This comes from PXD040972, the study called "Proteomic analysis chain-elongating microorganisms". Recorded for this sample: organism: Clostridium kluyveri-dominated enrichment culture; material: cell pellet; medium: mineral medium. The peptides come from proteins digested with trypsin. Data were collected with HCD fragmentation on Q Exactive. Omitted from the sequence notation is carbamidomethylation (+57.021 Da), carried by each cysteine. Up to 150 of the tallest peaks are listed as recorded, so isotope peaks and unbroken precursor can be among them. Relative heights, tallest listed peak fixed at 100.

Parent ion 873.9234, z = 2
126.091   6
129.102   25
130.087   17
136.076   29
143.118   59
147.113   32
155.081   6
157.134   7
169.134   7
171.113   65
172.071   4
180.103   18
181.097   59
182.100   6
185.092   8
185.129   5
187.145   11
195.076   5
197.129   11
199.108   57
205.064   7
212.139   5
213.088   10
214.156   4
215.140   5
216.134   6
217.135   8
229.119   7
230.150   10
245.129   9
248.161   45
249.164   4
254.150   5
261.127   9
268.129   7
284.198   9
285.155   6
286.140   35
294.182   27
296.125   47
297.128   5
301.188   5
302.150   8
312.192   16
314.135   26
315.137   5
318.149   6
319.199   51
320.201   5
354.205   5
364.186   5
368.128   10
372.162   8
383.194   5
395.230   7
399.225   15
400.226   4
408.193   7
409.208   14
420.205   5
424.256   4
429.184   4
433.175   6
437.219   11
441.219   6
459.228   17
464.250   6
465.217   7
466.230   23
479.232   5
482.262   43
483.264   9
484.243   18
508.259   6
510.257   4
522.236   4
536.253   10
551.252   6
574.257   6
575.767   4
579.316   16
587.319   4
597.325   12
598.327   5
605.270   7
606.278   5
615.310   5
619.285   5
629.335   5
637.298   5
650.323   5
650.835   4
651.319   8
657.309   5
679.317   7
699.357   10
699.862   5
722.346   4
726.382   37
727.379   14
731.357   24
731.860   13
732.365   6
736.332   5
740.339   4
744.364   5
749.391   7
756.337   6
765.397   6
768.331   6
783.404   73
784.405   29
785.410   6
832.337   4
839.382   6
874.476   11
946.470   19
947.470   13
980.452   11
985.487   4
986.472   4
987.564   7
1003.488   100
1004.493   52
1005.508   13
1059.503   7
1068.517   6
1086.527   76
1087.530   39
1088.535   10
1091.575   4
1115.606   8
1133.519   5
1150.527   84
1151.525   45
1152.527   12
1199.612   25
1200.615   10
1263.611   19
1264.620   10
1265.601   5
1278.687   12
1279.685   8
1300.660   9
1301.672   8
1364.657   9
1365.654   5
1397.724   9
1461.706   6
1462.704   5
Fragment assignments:
129.10: y1-H2O
130.09: y1-NH3
136.08: immonium Y
143.12: a2
147.11: y1
155.08: int. GP
171.11: b2
181.10: int. PT-H2O
182.10: int. PT-H2O isotope
185.09: int. DP-CO
187.15: int. TI-CO
197.13: int. TI-H2O
199.11: int. PT
205.06: int. M[Oxidation]G
213.09: int. DP
215.14: int. TI
217.14: int. PF-CO
229.12: int. LD
230.15: y2-H2O
245.13: int. PF
248.16: y2
249.16: y2 isotope
261.13: int. IM[Oxidation]
268.13: b3-H2O
286.14: b3
294.18: int. PTI-H2O
296.13: int. DPT-H2O
297.13: int. DPT-H2O isotope
301.19: y3-H2O
302.15: int. GPF
312.19: int. PTI
314.14: int. DPT
315.14: int. DPT isotope
318.15: int. IM[Oxidation]G
319.20: y3
320.20: y3 isotope
368.13: int. M[Oxidation]GY
383.19: b4
408.19: int. PFY
459.23: int. PTIM[Oxidation]
464.25: y4-H2O
465.22: int. YGPF
466.23: b5-H2O
479.23: int. PFYA
482.26: y4
483.26: y4 isotope
484.24: b5
575.77: y10 2+
579.32: b6-H2O
597.33: b6
598.33: b6 isotope
629.34: y5
679.32: int. PTIM[Oxidation]GY
699.36: y13-CH4SO 2+
699.86: y13-CH4SO 2+ isotope
722.35: y13-H2O 2+
726.38: y6
727.38: y6 isotope
731.36: y13 2+
731.86: y13 2+ isotope
732.37: y13 2+ 2nd isotope
744.36: b7
765.40: y7-H2O
783.40: y7
784.41: y7 isotope
785.41: y7 2nd isotope
946.47: y8
947.47: y8 isotope
985.49: y9-H2O
986.47: y9-NH3
1003.49: y9
1004.49: y9 isotope
1086.53: y10-CH4SO
1087.53: y10-CH4SO isotope
1088.54: y10-CH4SO 2nd isotope
1150.53: y10
1151.53: y10 isotope
1152.53: y10 2nd isotope
1199.61: y11-CH4SO
1200.62: y11-CH4SO isotope
1263.61: y11
1264.62: y11 isotope
1265.60: b12
1300.66: y12-CH4SO
1301.67: y12-CH4SO isotope
1364.66: y12
1365.65: y12 isotope
1461.71: y13
1462.70: y13 isotope
Candidate: GLDPTIM[Oxidation]GYGPFYATK [almost certain]
Calculated monoisotopic mass: 1745.8335 Da
Mass error: -0.7 ppm
Order taken from the database: G1-L2